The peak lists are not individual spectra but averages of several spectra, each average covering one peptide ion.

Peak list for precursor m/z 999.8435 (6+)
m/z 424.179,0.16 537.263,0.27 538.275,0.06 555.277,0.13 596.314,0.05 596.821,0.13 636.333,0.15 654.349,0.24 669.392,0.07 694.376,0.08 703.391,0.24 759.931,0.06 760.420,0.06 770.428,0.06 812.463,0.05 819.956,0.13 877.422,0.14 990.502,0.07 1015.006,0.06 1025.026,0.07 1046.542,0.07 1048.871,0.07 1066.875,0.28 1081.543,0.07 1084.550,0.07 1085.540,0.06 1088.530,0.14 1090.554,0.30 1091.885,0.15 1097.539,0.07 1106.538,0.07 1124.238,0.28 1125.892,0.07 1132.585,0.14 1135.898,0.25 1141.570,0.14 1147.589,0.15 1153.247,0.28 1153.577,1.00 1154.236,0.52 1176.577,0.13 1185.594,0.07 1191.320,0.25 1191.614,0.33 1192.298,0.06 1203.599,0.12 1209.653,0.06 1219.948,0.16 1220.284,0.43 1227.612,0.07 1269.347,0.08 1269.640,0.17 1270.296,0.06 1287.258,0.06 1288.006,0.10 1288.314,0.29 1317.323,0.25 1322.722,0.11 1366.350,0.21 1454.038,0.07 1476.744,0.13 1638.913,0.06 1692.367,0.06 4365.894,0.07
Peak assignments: 877.422 = y(6), 990.502 = y(7), 1176.577 = y(9), 1084.550 = y(18)(2+), 1066.875 = y(27)(3+), 1090.554 = y(28)(3+), 1124.238 = y(29)(3+), 1153.247 = y(30)(3+), 1219.948 = y(32)(3+), 1288.006 = y(34)(3+), 555.277 = b(6), 654.349 = b(7), 1209.653 = b(12), 1322.722 = b(13), 424.179 = b(5)-H2O, 537.263 = b(6)-H2O, 636.333 = b(7)-H2O, 1191.614 = b(12)-H2O, 596.314 = b(12)-H2O(2+), 596.821 = b(12)-NH3(2+), 703.391 = b(14)-H2O(2+), 759.931 = b(15)-H2O(2+), 760.420 = b(15)-NH3(2+), 1015.006 = b(19)-NH3(2+), 1203.599 = b(23)-H2O(2+), 538.275 = b(6)-H2O iso1, 1153.577 = y(30)(3+) iso1, 1220.284 = y(32)(3+) iso1
Hits:
  ESGPALVKPTQTLTLTC(cam)TFSGFSLSTAGM(ox)SVGWIRQPPGKALEWLADIWWDDKK	about even
  ESGPALVKPTQTLTLTC(cam)TFSGFSLSTAGMSVGW(ox)IRQPPGKALEWLADIWWDDKK	less likely

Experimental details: Peptide fragmentation: HCD.